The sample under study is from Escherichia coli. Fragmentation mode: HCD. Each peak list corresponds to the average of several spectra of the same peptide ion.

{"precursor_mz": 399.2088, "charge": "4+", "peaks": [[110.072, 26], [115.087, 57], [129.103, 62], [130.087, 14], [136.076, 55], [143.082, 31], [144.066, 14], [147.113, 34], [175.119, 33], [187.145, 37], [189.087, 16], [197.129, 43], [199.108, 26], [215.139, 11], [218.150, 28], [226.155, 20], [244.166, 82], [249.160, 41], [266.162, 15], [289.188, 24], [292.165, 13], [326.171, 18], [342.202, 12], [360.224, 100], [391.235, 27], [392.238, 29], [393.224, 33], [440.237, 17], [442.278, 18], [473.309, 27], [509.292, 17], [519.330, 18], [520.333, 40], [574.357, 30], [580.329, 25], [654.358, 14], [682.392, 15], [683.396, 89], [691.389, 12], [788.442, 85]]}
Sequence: AAPEGDHKPNALFAR, 90%
Modified residues: none
Calculated mass: 1592.8059 Da
Backbone bonds with an ion: 5 of 14
Residues the ladder does not order: P3-K8, N10-L12, F13-A14
Peak assignments: {"Imm-H": 110.072, "a2": 115.087, "b2": 143.082, "y1": 175.119, "y3": 393.224, "y6": 691.389, "y7": 788.442}